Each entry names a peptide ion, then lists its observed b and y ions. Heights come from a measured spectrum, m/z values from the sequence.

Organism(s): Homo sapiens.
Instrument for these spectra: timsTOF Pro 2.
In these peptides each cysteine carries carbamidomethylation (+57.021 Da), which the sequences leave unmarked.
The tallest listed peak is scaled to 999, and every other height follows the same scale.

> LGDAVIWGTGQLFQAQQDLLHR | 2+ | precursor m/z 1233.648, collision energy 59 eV
456.245 (903)(b5) 538.346 (867)(y4) 755.409 (638)(b7)
781.432 (999)(y6) 980.527 (891)(y8) 1368.738 (120)(y11)

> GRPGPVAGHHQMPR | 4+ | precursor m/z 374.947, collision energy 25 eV
311.183 (386)(b3) 334.668 (999)(y5++) 368.204 (984)(b4)
403.198 (719)(y6++) 467.227 (946)(y8++) 531.271 (779)(y4)
668.330 (333)(y5) 692.384 (469)(b8) 805.389 (553)(y6)
862.410 (538)(y7)

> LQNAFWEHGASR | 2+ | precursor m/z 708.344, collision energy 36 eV
242.150 (714)(b2) 262.151 (645)(y2) 333.188 (534)(y3)
356.193 (360)(b3) 390.210 (782)(y4) 427.230 (583)(b4)
527.268 (999)(y5) 574.298 (527)(b5) 656.311 (354)(y6)
760.378 (248)(b6) 842.390 (372)(y7) 889.420 (701)(b7)
989.459 (987)(y8) 1060.496 (341)(y9) 1154.538 (739)(b10)
1174.539 (410)(y10)

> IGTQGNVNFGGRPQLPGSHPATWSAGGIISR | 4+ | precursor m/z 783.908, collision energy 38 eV
262.151 (566)(y2) 400.219 (652)(b4) 457.241 (582)(b5)
473.759 (411)(y9++) 488.319 (673)(y4) 545.341 (385)(y5)
571.283 (427)(b6) 601.307 (582)(b12++) 602.362 (539)(y6)
608.328 (732)(y12++) 670.352 (337)(b7) 673.399 (684)(y7)
760.431 (721)(y8) 770.405 (278)(b15++) 784.395 (999)(b8)
797.410 (353)(y16++) 890.958 (460)(b18++) 917.982 (118)(y18++)
931.463 (604)(b9) 946.510 (454)(y9) 959.488 (572)(b19++)
966.508 (481)(y19++) 988.485 (438)(b10) 1044.558 (251)(y20++)
1047.558 (358)(y10) 1101.580 (192)(y22++) 1118.595 (438)(y11)
1175.114 (422)(y23++) 1201.607 (224)(b12) 1215.648 (267)(y12)
1232.136 (315)(y24++) 1367.202 (502)(y27++)

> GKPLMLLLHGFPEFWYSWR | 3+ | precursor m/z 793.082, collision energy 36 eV
283.176 (525)(b3) 361.198 (335)(y2) 399.190 (598)(y5++)
448.230 (252)(y3) 530.820 (999)(b10++) 537.246 (124)(y7++)
585.772 (427)(y8++) 604.355 (628)(b11++) 611.294 (335)(y4)
753.469 (340)(b7) 756.346 (335)(y11++) 797.373 (283)(y5)
866.553 (273)(b8) 869.430 (129)(y13++) 944.441 (237)(y6)
991.493 (381)(y15++) 1048.035 (876)(y16++) 1073.484 (494)(y7)
1096.561 (448)(y17++) 1170.537 (304)(y8) 1374.627 (124)(y10)

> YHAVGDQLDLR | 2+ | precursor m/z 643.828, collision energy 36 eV
372.167 (999)(b3) 516.314 (429)(y4) 771.342 (612)(b7)
816.421 (908)(y7) 986.527 (605)(y9)